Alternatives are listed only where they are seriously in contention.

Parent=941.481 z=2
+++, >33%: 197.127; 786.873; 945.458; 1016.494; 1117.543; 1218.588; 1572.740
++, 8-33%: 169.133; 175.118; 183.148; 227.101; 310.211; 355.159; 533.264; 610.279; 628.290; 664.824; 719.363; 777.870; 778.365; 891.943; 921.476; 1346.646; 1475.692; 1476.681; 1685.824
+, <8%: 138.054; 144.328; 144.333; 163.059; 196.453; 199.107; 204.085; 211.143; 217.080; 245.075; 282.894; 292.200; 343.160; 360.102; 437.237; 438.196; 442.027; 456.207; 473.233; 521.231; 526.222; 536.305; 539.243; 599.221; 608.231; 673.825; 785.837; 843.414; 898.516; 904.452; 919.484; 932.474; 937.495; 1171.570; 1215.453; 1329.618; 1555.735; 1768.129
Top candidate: VPLPEQTTAPESVQTER, probability 99%
Calculated mass: 1880.9480 Da
Intensity explained: 80%
Bonds covered: 12 of 16
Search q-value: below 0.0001
Neutral mass: 1880.947 Da
Order not fixed by the main ion series: P10-E11, S12-V13, Q14-E16
Peak identities: 945.458 [y8]; 1572.740 [y14]; 197.127 [b2]; 786.873 [y14++]; 1016.494 [y9]; 1117.543 [y10]; 1218.588 [y11]; 355.159 [int. PEQ]; 169.133 [a2]; 227.101 [int. PE]; 310.211 [b3]; 1346.646 [y12]; 1685.824 [y15]; 719.363 [y6]; 175.118 [y1]; 778.365 [y14-NH3++]; 891.943 [y16++]; 628.290 [int. PEQTTA]; 1475.692 [y13]; 777.870 [y14-H2O++]; 183.148 [int. PL-CO]; 664.824 [y12-H2O++]; 533.264 [y4]; 199.107 [int. PE-CO]; 456.207 [int. PEQT]; 211.143 [int. PL]; 843.414 [y15++]; 937.495 [b9]; 932.474 [prec-H2O++]; 292.200 [b3-H2O]; 217.080 [int. ES]; 1329.618 [y12-NH3]; 473.233 [y8++]; 437.237 [int. PLPE]; 536.305 [b5]; 673.825 [y12++]; 919.484 [b9-H2O]

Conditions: The biological source of the sample is Sparus aurata. Sample conditions: material: skin mucus; treatment: hypoxia. The digesting enzyme was trypsin. The measurements were made on Q Exactive.